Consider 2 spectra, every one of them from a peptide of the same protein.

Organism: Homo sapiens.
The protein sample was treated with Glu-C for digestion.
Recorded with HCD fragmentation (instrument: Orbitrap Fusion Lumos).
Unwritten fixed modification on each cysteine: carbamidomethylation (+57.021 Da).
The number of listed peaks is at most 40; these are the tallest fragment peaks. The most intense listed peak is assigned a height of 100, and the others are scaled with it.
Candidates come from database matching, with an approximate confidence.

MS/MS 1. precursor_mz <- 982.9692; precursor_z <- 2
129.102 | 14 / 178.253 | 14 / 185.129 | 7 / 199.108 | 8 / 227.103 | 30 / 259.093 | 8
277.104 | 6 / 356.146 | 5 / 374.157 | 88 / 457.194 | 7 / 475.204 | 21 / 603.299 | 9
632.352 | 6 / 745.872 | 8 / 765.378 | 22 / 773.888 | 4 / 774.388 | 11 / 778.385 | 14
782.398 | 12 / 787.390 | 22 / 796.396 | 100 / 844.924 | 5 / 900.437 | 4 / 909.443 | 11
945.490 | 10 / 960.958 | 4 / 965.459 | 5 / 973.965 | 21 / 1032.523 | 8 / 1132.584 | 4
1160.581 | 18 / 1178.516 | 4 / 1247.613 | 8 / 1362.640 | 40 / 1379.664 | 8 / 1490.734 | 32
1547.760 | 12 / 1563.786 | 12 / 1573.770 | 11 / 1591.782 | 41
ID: IASGFRQGGASQSDKTPEE - 99%
Annotation:
129.102 | 14 "?" / 178.253 | 14 "?" / 185.129 | 7 "b2" / 199.108 | 8 "int TP" / 227.103 | 30 "int PE" / 259.093 | 8 "y2-H2O"
277.104 | 6 "y2" / 356.146 | 5 "y3-H2O" / 374.157 | 88 "y3" / 457.194 | 7 "y4-H2O" / 475.204 | 21 "y4" / 603.299 | 9 "y5"
632.352 | 6 "b6" / 745.872 | 8 "b15++" / 765.378 | 22 "?" / 773.888 | 4 "?" / 774.388 | 11 "?" / 778.385 | 14 "?"
782.398 | 12 "?" / 787.390 | 22 "b16-H2O++" / 796.396 | 100 "b16++" / 844.924 | 5 "b17++" / 900.437 | 4 "b18-H2O++" / 909.443 | 11 "b18++"
945.490 | 10 "b10" / 960.958 | 4 "?" / 965.459 | 5 "?" / 973.965 | 21 "p-H2O++" / 1032.523 | 8 "b11" / 1132.584 | 4 "a12"
1160.581 | 18 "b12" / 1178.516 | 4 "?" / 1247.613 | 8 "b13" / 1362.640 | 40 "b14" / 1379.664 | 8 "?" / 1490.734 | 32 "b15"
1547.760 | 12 "?" / 1563.786 | 12 "a16" / 1573.770 | 11 "b16-H2O" / 1591.782 | 41 "b16"

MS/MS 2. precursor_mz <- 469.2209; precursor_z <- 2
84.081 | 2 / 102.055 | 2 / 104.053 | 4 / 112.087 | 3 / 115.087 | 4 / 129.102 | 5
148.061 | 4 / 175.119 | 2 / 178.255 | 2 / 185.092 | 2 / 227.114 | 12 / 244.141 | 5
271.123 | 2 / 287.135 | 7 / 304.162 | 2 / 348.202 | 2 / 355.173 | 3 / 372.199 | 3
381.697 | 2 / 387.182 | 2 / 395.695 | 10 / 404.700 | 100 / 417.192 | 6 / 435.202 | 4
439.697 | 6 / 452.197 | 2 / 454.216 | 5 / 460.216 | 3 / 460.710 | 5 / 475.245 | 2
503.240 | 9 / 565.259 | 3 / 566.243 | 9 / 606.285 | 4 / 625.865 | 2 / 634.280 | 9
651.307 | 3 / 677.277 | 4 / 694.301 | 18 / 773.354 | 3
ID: SRQMMRE - 99%
Annotation:
84.081 | 2 "?" / 102.055 | 2 "imm E" / 104.053 | 4 "imm M" / 112.087 | 3 "imm R-NH3" / 115.087 | 4 "?" / 129.102 | 5 "?"
148.061 | 4 "y1" / 175.119 | 2 "?" / 178.255 | 2 "?" / 185.092 | 2 "?" / 227.114 | 12 "b2-NH3" / 244.141 | 5 "b2"
271.123 | 2 "?" / 287.135 | 7 "y2-NH3" / 304.162 | 2 "y2" / 348.202 | 2 "?" / 355.173 | 3 "b3-NH3" / 372.199 | 3 "b3"
381.697 | 2 "?" / 387.182 | 2 "b6-NH3++" / 395.695 | 10 "b6++" / 404.700 | 100 "?" / 417.192 | 6 "y3-H2O" / 435.202 | 4 "y3"
439.697 | 6 "?" / 452.197 | 2 "?" / 454.216 | 5 "?" / 460.216 | 3 "p-H2O++" / 460.710 | 5 "p-NH3++" / 475.245 | 2 "a4"
503.240 | 9 "b4" / 565.259 | 3 "?" / 566.243 | 9 "y4" / 606.285 | 4 "a5" / 625.865 | 2 "?" / 634.280 | 9 "b5"
651.307 | 3 "?" / 677.277 | 4 "y5-NH3" / 694.301 | 18 "y5" / 773.354 | 3 "b6-NH3"

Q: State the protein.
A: Solute carrier family 2, facilitated glucose transporter member 1 (SLC2A1, P11166).

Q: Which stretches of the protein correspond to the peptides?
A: SRQMMRE (248-254), IASGFRQGGASQSDKTPEE (463-481).

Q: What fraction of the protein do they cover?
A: 26 of 492 residues (5%).